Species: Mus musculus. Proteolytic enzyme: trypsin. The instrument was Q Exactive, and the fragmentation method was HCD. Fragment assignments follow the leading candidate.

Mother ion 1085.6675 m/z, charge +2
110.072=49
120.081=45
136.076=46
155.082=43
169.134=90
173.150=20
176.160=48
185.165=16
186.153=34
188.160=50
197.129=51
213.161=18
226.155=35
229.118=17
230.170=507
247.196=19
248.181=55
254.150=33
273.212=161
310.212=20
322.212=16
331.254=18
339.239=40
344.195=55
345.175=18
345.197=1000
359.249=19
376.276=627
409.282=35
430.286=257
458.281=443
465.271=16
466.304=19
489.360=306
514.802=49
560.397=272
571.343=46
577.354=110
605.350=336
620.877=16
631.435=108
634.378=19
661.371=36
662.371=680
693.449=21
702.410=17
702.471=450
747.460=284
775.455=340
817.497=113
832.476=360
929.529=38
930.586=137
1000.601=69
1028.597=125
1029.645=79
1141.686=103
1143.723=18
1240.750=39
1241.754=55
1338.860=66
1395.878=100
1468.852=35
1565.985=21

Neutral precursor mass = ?
The neutral mass is 2169.320 Da, from (m/z − 1.00728) × 2.

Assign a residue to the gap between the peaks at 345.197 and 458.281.
The spacing comes out at 113.084. That corresponds to leucine or isoleucine (L/I), residue mass 113.084.

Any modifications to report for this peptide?
Yes, list a TMT 6/10/11-plex tag on the N-terminus and a TMT 6/10/11-plex tag on K17.

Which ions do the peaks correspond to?
| m/z | ion |
|---|---|
| 376.28 | y1 |
| 489.36 | y2 |
| 560.40 | y3 |
| 631.44 | y4 |
| 702.47 | y5 |
| 817.50 | y6 |
| 930.59 | y7 |
| 1029.65 | y8 |
| 1338.86 | y11 |
| 1395.88 | y12 |
| 1565.99 | y14 |
| 345.20 | b1 |
| 458.28 | b2 |
| 605.35 | b3 |
| 662.37 | b4 |
| 775.46 | b5 |
| 832.48 | b6 |
| 929.53 | b7 |
| 1028.60 | b8 |
| 1141.69 | b9 |
| 1240.75 | b10 |
| 1468.85 | b12 |
| 359.25 | y1-NH3 |
| 430.29 | a2 |
| 577.35 | a3 |
| 634.38 | a4 |
| 747.46 | a5 |
| 1000.60 | a8 |
| 155.08 | int(GP) |
| 169.13 | int(PV-CO) |
| 185.17 | int(VL-CO) |
| 197.13 | int(PV) |
| 213.16 | int(VL) |
| 229.12 | int(LD) |
| 254.15 | int(GPV) |
| 310.21 | int(PVL) |
| 409.28 | int(PVLV) |
| 120.08 | F immonium |
| 230.17 | cleaved tag |
| 1241.75 | b10 isotope |

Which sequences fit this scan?
1) [+229.1629]-DIFGLGPVLVLDAAALK[+229.1629] 99%

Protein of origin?
Interferon-related developmental regulator 2 (Ifrd2, Q9D8U0), residues 390 to 406.

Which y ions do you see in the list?
y1, y2, y3, y4, y5, y6, y7, y8, y11, y12 and y14.

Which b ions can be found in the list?
b1, b2, b3, b4, b5, b6, b7, b8, b9, b10 and b12.